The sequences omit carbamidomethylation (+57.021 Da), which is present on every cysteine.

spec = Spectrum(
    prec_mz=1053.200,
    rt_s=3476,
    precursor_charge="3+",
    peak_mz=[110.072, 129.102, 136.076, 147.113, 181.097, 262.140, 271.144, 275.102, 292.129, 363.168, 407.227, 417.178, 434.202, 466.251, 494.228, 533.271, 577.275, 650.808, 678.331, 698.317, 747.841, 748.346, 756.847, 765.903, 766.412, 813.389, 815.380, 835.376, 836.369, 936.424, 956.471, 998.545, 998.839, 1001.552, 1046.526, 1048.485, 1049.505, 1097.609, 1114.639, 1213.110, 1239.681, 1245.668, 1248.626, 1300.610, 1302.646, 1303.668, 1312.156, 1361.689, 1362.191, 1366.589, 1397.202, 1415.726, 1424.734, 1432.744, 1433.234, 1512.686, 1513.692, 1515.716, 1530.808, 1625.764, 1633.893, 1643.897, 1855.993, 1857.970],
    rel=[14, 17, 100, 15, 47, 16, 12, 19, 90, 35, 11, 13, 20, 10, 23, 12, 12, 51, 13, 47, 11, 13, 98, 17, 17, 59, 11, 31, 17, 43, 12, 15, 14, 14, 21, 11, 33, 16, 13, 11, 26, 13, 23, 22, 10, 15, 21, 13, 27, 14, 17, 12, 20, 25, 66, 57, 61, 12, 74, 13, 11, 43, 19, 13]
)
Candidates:
1) (ac)-TALVEPHGRIMGLDLPDGGHLTHGFMTDK (0.90)
Mods: acetylation on the N-terminus; Intensity explained: 40%; Cleavages seen: 10 of 28; Taxon: Homo sapiens; Observed mass: 3156.578 Da; Order not fixed by the main ion series: T1-D14, P16-D17, G18-H20, G24-F25, M26-T27
Interpreted peaks: y(1) at 147.11, y(2) at 262.14, y(4) at 494.23, y(6) at 698.32, y(7) at 835.38, y(8) at 936.42, y(9) at 1049.51, y(12) at 1300.61, y(12)++ at 650.81, y(14) at 1512.69, y(14)++ at 756.85, y(15) at 1625.76, y(15)++ at 813.39, y(1)-H2O at 129.10, y(14)-H2O++ at 747.84, b(20)-NH3++ at 1046.53, int. MGLD at 417.18, int. PDGGHL at 577.28, Imm-H at 110.07, y(14)-H2O++ 13C at 748.35, y(14) 13C at 1513.69

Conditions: Species sampled: Homo sapiens. The technique used to fragment the peptides was HCD.